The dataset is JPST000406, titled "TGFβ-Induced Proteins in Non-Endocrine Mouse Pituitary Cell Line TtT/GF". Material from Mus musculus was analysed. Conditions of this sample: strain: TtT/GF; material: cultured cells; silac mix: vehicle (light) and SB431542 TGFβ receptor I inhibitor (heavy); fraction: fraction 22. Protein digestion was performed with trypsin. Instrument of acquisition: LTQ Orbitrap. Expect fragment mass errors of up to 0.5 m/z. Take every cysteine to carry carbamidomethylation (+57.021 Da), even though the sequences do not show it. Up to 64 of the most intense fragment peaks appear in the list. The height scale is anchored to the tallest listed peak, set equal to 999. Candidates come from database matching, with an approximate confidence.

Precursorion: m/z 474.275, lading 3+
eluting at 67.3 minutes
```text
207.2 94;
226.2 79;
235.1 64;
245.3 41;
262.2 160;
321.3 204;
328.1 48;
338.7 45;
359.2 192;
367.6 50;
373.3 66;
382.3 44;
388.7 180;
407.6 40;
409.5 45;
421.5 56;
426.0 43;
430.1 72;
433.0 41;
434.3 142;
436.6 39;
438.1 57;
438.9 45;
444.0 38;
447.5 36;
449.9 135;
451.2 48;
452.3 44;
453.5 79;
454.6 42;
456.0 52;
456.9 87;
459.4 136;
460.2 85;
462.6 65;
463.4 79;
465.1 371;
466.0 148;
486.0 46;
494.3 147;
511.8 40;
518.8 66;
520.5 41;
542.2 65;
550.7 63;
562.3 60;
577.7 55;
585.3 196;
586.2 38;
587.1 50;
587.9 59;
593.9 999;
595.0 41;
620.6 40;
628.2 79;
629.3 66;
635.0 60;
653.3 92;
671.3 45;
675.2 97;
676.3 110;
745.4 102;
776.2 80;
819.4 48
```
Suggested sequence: AYFHLLNQIAPK[+6.0201] (99%)
Chemical formula: C62[13C]6H103N17O16; Bond coverage: 7 of 11; Residues whose order the peaks leave open: H4-L6, A10-K12
Peak assignments: y3 +APK[+6.0201] (321.3); y4 +I (434.3); y5 +Q (562.3); y6 +N (676.3); y6^2+ (338.7); y10^2+ (593.9); y11^2+ +Y (675.2); b2 +AY (235.1); b3 +F (382.3); b6 +HLL (745.4); b8^2+ +NQ (494.3); a2 (207.2)